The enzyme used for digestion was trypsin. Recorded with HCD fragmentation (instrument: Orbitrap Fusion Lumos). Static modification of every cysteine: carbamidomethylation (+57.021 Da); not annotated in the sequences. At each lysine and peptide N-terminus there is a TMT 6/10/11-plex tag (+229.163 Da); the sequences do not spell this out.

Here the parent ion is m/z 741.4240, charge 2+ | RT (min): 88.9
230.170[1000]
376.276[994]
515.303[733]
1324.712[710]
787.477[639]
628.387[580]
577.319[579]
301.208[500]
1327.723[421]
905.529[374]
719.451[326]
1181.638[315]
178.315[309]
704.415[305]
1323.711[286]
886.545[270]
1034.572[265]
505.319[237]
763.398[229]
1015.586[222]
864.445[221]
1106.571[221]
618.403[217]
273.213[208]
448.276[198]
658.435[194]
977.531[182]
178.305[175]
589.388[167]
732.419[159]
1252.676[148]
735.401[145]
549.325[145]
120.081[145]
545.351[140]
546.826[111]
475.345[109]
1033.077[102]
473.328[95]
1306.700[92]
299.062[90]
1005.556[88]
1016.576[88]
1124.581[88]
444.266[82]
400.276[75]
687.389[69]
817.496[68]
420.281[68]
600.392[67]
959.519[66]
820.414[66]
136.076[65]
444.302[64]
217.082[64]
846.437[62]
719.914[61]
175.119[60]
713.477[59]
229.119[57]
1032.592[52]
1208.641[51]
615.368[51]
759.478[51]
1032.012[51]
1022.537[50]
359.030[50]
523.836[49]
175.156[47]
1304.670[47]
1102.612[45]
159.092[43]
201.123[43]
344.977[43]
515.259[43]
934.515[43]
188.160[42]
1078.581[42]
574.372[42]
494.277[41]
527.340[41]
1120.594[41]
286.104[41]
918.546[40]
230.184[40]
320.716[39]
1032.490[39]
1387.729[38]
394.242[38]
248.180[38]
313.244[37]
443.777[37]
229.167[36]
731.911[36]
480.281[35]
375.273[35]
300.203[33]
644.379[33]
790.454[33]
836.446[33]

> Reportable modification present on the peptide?
No modification to report.

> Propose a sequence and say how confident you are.
AFEWTLEK (very high, 99%)

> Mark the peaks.
immonium F (120.081), immonium W (159.092), cleaved tag (230.170), a1 (273.213), b1 (301.208), y1 (376.276), a2 (420.281), y5-H2O++ (444.266), b2 (448.276), y2 (505.319), a3 (549.325), b3 (577.319), y3-H2O (600.392), y3 (618.403), y4 (719.451), precursor-H2O++ (732.419), a4 (735.401), b4 (763.398), a5 (836.446), b5-H2O (846.437), b5 (864.445), y5 (905.529), b6-H2O (959.519), b6 (977.531), y6 (1034.572), a7 (1078.581), b7 (1106.571), y7 (1181.638)

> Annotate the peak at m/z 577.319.
m/z 577.319: b3, the first 3 residues (AFE), charge 1+.

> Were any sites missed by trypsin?
The peptide contains none.

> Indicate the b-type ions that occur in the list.
b1, b2, b3, b4, b5, b6 and b7.